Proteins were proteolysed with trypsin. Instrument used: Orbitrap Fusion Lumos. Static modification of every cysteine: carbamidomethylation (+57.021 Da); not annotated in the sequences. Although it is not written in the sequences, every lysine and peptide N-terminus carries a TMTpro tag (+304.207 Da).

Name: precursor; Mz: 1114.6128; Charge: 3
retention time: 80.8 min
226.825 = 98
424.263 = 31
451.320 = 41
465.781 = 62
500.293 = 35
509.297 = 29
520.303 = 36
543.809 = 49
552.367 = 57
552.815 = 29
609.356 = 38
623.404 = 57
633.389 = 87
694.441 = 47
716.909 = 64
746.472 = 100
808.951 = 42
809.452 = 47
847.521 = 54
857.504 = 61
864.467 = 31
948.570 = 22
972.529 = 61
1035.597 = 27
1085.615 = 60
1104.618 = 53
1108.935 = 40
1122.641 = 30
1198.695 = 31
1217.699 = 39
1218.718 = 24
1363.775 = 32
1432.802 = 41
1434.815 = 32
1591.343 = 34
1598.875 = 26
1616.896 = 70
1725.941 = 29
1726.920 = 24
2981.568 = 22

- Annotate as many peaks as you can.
  - 451.320: y1
- 520.303: b3
- 552.367: y2
- 623.404: y3
- 633.389: b4
- 694.441: y4
- 716.909: y10++
- 746.472: b5
- 808.951: y12++
- 809.452: y12++ iso1
- 847.521: b6
- 857.504: y5
- 864.467: y13-NH3++
- 948.570: b7
- 972.529: y6
- 1035.597: b8
- 1085.615: y7
- 1104.618: b9-H2O
- 1108.935: precursor-NH3+++
- 1122.641: b9
- 1198.695: y8
- 1217.699: b10-H2O
- 1363.775: b11
- 1432.802: y10
- 1434.815: b12
- 1598.875: y12-H2O
- 1616.896: y12
- 1725.941: b14

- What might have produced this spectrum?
  GASIITTSSIQAYQPSPHLLDYAATK
ID confidence: high, 99%
Other possibilities: none

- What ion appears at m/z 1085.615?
  m/z 1085.615 is assigned as y7, that is, the last 7 residues (LDYAATK), charge 1+.